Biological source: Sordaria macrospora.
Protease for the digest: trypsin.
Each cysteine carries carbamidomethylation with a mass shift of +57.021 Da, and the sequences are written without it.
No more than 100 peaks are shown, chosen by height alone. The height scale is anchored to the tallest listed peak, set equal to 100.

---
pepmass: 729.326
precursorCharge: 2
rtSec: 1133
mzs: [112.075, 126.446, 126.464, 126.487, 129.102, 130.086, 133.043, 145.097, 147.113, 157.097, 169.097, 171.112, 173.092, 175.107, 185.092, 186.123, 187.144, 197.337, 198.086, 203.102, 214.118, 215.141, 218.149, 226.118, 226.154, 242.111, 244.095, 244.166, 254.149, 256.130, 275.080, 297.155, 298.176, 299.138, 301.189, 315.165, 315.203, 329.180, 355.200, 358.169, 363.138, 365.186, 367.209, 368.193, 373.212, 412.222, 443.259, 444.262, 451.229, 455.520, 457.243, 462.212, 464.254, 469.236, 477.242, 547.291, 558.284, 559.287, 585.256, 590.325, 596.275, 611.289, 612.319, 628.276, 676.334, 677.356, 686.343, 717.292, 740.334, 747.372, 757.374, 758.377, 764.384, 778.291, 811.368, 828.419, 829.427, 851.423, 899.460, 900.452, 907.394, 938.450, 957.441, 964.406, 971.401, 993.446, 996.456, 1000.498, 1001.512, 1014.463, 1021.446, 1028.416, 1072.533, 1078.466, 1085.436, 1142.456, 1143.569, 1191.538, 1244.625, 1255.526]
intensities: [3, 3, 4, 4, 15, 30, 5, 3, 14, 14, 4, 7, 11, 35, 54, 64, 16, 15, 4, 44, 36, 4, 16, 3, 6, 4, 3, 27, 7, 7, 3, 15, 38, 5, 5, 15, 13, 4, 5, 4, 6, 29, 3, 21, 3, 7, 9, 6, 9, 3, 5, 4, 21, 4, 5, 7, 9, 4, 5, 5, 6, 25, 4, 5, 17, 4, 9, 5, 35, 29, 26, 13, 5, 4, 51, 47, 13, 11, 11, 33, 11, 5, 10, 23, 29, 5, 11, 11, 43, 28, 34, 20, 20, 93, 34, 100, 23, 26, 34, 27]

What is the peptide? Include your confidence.
TTLGGGCAEM(ox)VM(ox)AK
P(correct): 99%

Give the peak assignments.
129.102 -> y1-H2O | 130.086 -> y1-NH3 | 133.043 -> imm C(cam) | 147.113 -> y1 | 175.107 -> a2 | 185.092 -> b2-H2O | 203.102 -> b2 | 218.149 -> y2 | 275.080 -> internal GGC | 298.176 -> b3-H2O | 301.189 -> y3-CH4SO | 329.180 -> internal TLGG | 355.200 -> b4-H2O | 365.186 -> y3 | 373.212 -> b4 | 412.222 -> b5-H2O | 464.254 -> y4 | 469.236 -> b6-H2O | 547.291 -> y5-CH4SO | 596.275 -> y12-CH4SO^2 | 611.289 -> y5 | 628.276 -> y12^2 | 676.334 -> y6-CH4SO | 740.334 -> y6 | 747.372 -> y7-CH4SO | 811.368 -> y7 | 907.394 -> y8-CH4SO | 971.401 -> y8 | 1021.446 -> y10-CH4SO | 1028.416 -> y9 | 1078.466 -> y11-CH4SO | 1085.436 -> y10 | 1142.456 -> y11 | 1255.526 -> y12
Probably mixed in: NVTAATAAAQDGAAPK/2 at m/z 728.87, with 214.118 -> b2 | 244.166 -> y2 | 315.165 -> b3 | 315.203 -> y3 | 443.259 -> y5 | 457.243 -> b5 | 558.284 -> b6 | 686.343 -> y7 | 828.419 -> y9 | 899.460 -> b10 | 1000.498 -> y11